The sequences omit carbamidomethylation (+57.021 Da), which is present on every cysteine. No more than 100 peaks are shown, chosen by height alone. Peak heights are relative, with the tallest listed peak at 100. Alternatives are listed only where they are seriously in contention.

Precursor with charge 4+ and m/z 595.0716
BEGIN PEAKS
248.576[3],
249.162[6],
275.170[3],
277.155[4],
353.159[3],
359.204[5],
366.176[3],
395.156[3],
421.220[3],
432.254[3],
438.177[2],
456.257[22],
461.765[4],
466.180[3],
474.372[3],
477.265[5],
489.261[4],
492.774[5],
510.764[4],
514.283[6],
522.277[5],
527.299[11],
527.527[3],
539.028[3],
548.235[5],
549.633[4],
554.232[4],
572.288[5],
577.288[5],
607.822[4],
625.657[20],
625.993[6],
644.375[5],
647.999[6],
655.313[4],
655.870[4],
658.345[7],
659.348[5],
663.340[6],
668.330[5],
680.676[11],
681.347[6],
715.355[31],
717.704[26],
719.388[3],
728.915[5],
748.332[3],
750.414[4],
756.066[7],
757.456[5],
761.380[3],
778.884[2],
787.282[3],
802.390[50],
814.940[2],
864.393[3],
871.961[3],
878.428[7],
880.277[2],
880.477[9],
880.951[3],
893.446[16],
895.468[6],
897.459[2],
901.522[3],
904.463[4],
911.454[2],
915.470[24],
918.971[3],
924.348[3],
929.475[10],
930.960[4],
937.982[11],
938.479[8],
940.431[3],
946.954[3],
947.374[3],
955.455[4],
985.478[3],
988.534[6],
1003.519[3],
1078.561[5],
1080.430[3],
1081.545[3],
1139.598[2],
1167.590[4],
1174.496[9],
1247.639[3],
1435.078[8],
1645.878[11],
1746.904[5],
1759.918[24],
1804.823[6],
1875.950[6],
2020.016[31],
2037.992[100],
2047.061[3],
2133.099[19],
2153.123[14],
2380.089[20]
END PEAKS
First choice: LLIYDNNKRPSGIPDRFSGSK
Assignment confidence: fairly confident, 90%
PTMs: none; Error: +1.0 ppm; Bonds covered: 7 of 20; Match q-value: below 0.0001; Source protein: Immunoglobulin lambda variable 1-51 (IGLV1-51, P01701); Residues: 66-86; Protein's organism: Homo sapiens; Observed mass: 2376.257 Da; Stretches of unproven order: N7-R9, P10-I13, P14-K21
Marked peaks:
y8 893.446
y12 1247.639
y15 1645.878
y16 1759.918
y16++ 880.477
y17++ 937.982
y17+++ 625.657
y18 2037.992
y19+++ 717.704
y9-H2O 988.534
y15-NH3++ 814.940
y16-NH3++ 871.961
y17-NH3++ 929.475
y18-H2O 2020.016
y19-H2O 2133.099
b6-NH3 715.355
internal-IY-CO 249.162
internal-IY 277.155
y17+++ isotope 625.993
y17++ isotope 938.479

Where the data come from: The sample was sourced from Homo sapiens. The protein sample was treated with trypsin for digestion. Instrument: maXis.